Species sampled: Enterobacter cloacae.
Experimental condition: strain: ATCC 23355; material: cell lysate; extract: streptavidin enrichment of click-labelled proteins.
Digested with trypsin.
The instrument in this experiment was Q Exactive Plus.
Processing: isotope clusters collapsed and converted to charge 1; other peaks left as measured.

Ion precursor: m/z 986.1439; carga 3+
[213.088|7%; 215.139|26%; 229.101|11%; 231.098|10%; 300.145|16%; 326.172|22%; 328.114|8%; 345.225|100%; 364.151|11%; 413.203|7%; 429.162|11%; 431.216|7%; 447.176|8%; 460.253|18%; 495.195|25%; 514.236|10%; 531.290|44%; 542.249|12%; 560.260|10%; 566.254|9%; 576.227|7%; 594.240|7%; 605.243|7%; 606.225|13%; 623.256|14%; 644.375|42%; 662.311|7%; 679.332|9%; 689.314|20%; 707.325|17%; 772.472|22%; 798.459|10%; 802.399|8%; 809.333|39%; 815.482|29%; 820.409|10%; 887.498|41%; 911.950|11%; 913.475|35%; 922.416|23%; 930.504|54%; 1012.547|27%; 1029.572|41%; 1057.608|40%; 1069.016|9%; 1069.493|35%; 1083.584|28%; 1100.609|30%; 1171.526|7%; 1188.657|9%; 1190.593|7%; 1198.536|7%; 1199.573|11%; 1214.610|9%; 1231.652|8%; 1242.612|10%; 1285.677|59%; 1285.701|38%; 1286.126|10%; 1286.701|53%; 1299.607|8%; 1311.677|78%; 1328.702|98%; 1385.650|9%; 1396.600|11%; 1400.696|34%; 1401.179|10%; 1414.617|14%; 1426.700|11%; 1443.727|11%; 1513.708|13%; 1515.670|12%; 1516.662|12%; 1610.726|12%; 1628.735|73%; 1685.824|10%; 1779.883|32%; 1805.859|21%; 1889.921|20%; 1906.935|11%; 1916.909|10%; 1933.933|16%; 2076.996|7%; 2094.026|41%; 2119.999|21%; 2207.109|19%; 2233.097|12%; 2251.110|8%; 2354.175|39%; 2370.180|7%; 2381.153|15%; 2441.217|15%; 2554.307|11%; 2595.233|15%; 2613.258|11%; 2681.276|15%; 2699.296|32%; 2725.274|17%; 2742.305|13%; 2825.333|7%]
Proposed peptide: ITESEFLWQHNQDPMAVDK(carb)LADGIR
ID confidence: strong
Other contenders: n/a
Error: -2.9 ppm | Cleavages seen: 20 of 24
Peak annotations: 345.225 [y(3)], 460.253 [y(4)], 531.290 [y(5)], 644.375 [y(6)], 815.482 [y(7)], 930.504 [y(8)], 1029.572 [y(9)], 1100.609 [y(10)], 1231.652 [y(11)], 1328.702 [y(12)], 1443.727 [y(13)], 1685.824 [y(15)], 911.950 [y(16)^2], 1069.016 [y(18)^2], 2613.258 [y(22)], 2742.305 [y(23)], 215.139 [b(2)], 431.216 [b(4)], 560.260 [b(5)], 707.325 [b(6)], 820.409 [b(7)], 1385.650 [b(11)], 1513.708 [b(12)], 1628.735 [b(13)], 913.475 [y(8)-NH3], 1012.547 [y(9)-NH3], 1083.584 [y(10)-NH3], 1214.610 [y(11)-NH3], 1311.677 [y(12)-NH3], 1426.700 [y(13)-NH3], 1805.859 [y(16)-NH3], 1933.933 [y(17)-NH3], 2119.999 [y(18)-NH3], 2233.097 [y(19)-NH3], 1190.593 [y(20)-NH3^2], 2725.274 [y(23)-NH3], 2825.333 [y(24)-H2O], 326.172 [b(3)-H2O], 413.203 [b(4)-H2O], 542.249 [b(5)-H2O], 689.314 [b(6)-H2O], 802.399 [b(7)-H2O], 1610.726 [b(13)-H2O], 679.332 [a(6)], 213.088 [int(DP)], 229.101 [int(PM)], 231.098 [int(TE)], 364.151 [int(SEF)], 447.176 [int(TESE)], 495.195 [int(HNQD)], 514.236 [int(PMAVD)]